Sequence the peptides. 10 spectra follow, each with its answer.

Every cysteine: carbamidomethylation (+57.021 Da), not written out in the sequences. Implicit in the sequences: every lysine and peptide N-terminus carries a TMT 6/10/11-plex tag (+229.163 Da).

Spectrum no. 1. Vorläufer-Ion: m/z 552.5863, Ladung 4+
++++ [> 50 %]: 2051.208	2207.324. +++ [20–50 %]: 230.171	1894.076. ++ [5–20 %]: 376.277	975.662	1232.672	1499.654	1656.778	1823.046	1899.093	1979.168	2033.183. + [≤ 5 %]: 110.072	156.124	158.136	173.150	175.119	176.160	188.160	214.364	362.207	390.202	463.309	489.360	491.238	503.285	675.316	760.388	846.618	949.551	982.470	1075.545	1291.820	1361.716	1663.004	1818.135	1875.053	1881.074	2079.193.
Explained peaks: y1 +K at 376.28; y2 +L at 489.36; y3 +K at 846.62; y4 +E at 975.66; y9 at 1818.14; b1 +C at 390.20; b2 +I at 503.29; b4 +QE at 760.39; b6 +KD at 1232.67; b7 +E at 1361.72; a1 at 362.21; precursor at 2207.32; tag ion at 230.17
Candidate: CIQEKDEKLK - high, 90%
Chemical formula: C86[13C]16H175N19[15N]4O27S
Monoisotopic mass: 2206.3167 Da
Share of listed intensity explained: 42%
Bond coverage: 7 of 9
Taxon: Homo sapiens
Neutral mass: 2206.316 Da
Stretches of unproven order: Q3-E4, K5-D6

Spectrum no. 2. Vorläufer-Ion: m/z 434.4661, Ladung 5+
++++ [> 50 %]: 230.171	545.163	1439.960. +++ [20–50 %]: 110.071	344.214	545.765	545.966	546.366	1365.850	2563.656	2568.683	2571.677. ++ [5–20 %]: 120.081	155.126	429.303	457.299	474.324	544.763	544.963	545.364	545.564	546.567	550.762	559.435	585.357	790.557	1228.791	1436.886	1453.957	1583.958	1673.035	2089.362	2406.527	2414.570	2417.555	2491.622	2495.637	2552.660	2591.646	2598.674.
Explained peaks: y7 at 1228.79; y8 +H at 1365.85; y9 +A at 1436.89; y10 +F at 1583.96; b1 +N at 344.21; b2 +I at 457.30; b3 +Q at 585.36; a2 at 429.30; immonium H at 110.07; immonium F at 120.08; tag ion at 230.17
Candidate: NIQFAHANKPKGR - very high, 99%
Chemical formula: C89[13C]12H165N26[15N]3O23
Monoisotopic mass: 2167.2947 Da
Share of listed intensity explained: 26%
Bond coverage: 6 of 12
Taxon: Homo sapiens
Neutral mass: 2167.294 Da
Stretches of unproven order: A7-R13

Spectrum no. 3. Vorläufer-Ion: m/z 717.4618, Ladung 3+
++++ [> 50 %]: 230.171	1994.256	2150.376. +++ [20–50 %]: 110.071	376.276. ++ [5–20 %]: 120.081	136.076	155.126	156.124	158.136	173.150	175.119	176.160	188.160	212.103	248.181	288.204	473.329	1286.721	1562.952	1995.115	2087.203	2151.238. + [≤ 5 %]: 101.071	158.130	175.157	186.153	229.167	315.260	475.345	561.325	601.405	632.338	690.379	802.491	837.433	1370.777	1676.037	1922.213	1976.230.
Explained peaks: y1 +K at 376.28; y2 +V at 475.35; b7 at 1562.95; b8 +L at 1676.04; precursor at 2150.38; immonium F at 120.08; tag ion at 230.17
Candidate: KEFVKENLVK - high, 90%
Chemical formula: C89[13C]16H176N18[15N]4O24
Monoisotopic mass: 2149.3646 Da
Share of listed intensity explained: 46%
Bond coverage: 3 of 9
Taxon: Homo sapiens
Neutral mass: 2149.364 Da
Stretches of unproven order: K1-N7

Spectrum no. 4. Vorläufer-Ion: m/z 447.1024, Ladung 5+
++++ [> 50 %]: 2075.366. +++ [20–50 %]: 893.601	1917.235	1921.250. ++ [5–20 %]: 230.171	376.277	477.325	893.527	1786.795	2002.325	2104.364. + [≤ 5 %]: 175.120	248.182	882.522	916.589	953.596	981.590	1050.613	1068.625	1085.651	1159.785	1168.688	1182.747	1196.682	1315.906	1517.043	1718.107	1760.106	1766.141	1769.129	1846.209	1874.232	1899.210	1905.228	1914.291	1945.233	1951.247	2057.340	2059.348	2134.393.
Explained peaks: y1 +K at 376.28; y5 at 1315.91; b4 at 916.59; tag ion at 230.17
Candidate: SLEKPKQKK - high, 90%
Chemical formula: C88[13C]20H188N19[15N]5O24
Monoisotopic mass: 2230.4751 Da
Share of listed intensity explained: 8%
Bond coverage: 2 of 8
Taxon: Homo sapiens
Neutral mass: 2230.476 Da
Stretches of unproven order: S1-K4, P5-K8

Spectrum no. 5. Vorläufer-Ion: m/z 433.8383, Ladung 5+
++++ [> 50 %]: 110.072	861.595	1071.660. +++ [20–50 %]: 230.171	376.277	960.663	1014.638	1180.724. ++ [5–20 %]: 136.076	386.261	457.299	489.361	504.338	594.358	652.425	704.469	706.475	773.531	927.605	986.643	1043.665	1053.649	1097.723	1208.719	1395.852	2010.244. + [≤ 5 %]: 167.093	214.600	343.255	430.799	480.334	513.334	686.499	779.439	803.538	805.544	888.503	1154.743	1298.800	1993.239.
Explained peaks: y1 +K at 376.28; y2 +L at 489.36; y3 +Y at 652.43; b1 +I at 343.26; b2 +N at 457.30; b3 +H at 594.36; b5 +AN at 779.44; immonium H at 110.07; immonium Y at 136.08; tag ion at 230.17
Candidate: INHANHTGSNHTYLK - very high, 99%
Chemical formula: C89[13C]8H151N27[15N]2O27
Monoisotopic mass: 2164.1543 Da
Share of listed intensity explained: 33%
Bond coverage: 7 of 14
Taxon: Homo sapiens
Neutral mass: 2164.155 Da
Stretches of unproven order: A4-N5, H6-T12

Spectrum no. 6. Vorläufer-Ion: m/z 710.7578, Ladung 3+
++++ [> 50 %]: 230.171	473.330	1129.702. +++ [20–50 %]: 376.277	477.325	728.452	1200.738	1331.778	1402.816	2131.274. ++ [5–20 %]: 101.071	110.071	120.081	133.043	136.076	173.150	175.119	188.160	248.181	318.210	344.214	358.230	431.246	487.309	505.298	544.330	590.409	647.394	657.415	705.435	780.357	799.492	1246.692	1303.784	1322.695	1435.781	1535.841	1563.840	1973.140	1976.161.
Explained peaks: y1 +K at 376.28; y2 +P at 473.33; y5 +PGT at 728.45; y6 +A at 799.49; b1 +N at 344.21; b2 +S at 431.25; b3 +L at 544.33; b4 +L at 657.42; b6 +KD at 1129.70; b7 +A at 1200.74; b8 +M at 1331.78; b9 +A at 1402.82; a8 at 1303.78; tag ion at 230.17
Candidate: NSLLKDAMAPGTPK - very high, 99%
Chemical formula: C86[13C]12H167N20[15N]3O26S
Monoisotopic mass: 2129.2487 Da
Share of listed intensity explained: 57%
Bond coverage: 10 of 13
Taxon: Homo sapiens
Neutral mass: 2129.252 Da
Stretches of unproven order: K5-D6, P10-T12

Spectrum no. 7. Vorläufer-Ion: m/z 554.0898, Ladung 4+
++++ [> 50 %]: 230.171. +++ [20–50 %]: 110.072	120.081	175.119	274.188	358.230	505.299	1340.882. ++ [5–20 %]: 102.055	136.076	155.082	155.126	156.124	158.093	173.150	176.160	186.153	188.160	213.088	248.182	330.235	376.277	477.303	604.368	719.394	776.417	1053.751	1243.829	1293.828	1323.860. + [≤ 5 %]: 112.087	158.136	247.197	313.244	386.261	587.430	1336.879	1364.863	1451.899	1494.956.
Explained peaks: y1 +R at 175.12; y7 at 1243.83; y8 +P at 1340.88; y10 +GP at 1494.96; b1 +Q at 358.23; b2 +F at 505.30; b3 +V at 604.37; b4 +D at 719.39; b5 +G at 776.42; y1-NH3 at 158.09; y8-NH3 at 1323.86; a1 at 330.24; a2 at 477.30; internal GP at 155.08; immonium R-NH3 at 112.09; immonium F at 120.08; tag ion at 230.17
Candidate: QFVDGPPGPVKKTR - very high, 99%
Chemical formula: C93[13C]12H172N23[15N]3O25
Monoisotopic mass: 2212.3301 Da
Share of listed intensity explained: 64%
Bond coverage: 8 of 13
Taxon: Homo sapiens
Neutral mass: 2212.330 Da
Stretches of unproven order: G8-T13

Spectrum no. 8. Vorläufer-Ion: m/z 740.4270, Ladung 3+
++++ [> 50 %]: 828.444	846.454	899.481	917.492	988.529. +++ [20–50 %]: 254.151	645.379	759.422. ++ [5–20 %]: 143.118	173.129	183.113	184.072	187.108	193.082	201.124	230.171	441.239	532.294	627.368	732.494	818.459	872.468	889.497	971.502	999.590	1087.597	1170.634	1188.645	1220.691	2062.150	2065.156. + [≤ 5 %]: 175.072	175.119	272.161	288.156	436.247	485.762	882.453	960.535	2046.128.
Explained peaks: y1 +R at 175.12; y4 +SKL at 732.49; y8 at 1220.69; b5 at 999.59; y6-H2O at 960.54; tag ion at 230.17
Candidate: EAKPDELMDSKLR - high, 90%
Chemical formula: C88[13C]12H170N21[15N]3O29S
Monoisotopic mass: 2218.2600 Da
Share of listed intensity explained: 7%
Bond coverage: 3 of 12
Taxon: Homo sapiens
Neutral mass: 2218.259 Da
Stretches of unproven order: E1-D5, E6-D9, S10-L12

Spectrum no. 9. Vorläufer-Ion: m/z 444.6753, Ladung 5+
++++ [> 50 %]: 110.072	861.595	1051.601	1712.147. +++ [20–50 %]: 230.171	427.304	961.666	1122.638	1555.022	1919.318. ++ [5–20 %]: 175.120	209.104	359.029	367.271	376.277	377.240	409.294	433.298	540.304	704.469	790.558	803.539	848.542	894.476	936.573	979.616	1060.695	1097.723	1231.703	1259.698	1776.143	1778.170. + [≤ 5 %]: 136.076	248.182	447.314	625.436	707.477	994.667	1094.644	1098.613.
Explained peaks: y1 +K at 376.28; y2 +G at 433.30; y3 +K at 790.56; y4 +A at 861.60; y6 +HV at 1097.72; b3 +WYK at 936.57; b4 +D at 1051.60; b5 +A at 1122.64; b6 +H at 1259.70; a5 at 1094.64; a6 at 1231.70; internal AH at 209.10; immonium H at 110.07; immonium Y at 136.08; tag ion at 230.17
Candidate: WYKDAHVAKGK - very high, 99%
Chemical formula: C93[13C]16H171N21[15N]4O23
Monoisotopic mass: 2218.3398 Da
Share of listed intensity explained: 53%
Bond coverage: 8 of 10
Taxon: Homo sapiens
Neutral mass: 2218.340 Da
Stretches of unproven order: W1-K3

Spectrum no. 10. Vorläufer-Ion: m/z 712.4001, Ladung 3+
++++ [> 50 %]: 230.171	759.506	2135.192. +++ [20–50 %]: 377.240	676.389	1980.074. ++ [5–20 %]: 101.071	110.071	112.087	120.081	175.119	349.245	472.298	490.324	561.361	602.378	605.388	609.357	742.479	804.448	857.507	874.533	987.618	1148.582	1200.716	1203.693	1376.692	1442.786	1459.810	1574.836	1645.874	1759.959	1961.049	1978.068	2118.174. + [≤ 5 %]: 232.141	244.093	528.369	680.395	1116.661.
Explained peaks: y1 +R at 175.12; y2 +G at 232.14; y5 +GLK at 759.51; y6 +D at 874.53; y7 +I at 987.62; y8 +E at 1116.66; y9 +S at 1203.69; y11 +QQ at 1459.81; y12 +D at 1574.84; y13 +A at 1645.87; b1 +F at 377.24; b2 +L at 490.32; b3 +A at 561.36; b4 +D at 676.39; b5 +Q at 804.45; b8 +QSE at 1148.58; b10 +ID at 1376.69; y5-NH3 at 742.48; y6-NH3 at 857.51; y11-NH3 at 1442.79; a1 at 349.25; precursor at 2135.19; internal DQ at 244.09; internal GLK at 528.37; immonium Q at 101.07; immonium R-NH3 at 112.09; immonium F at 120.08; tag ion at 230.17
Candidate: FLADQQSEIDGLKGR - very high, 99%
Chemical formula: C88[13C]8H157N23[15N]2O29
Monoisotopic mass: 2134.1788 Da
Share of listed intensity explained: 82%
Bond coverage: 12 of 14
Taxon: Homo sapiens
Neutral mass: 2134.178 Da
Stretches of unproven order: G11-K13

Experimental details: Sample source (organism): Homo sapiens. Proteolysis was carried out with trypsin. The spectra were recorded on Q Exactive HF-X. Fragment m/z values are singly charged equivalents where a charge could be assigned, and as recorded otherwise.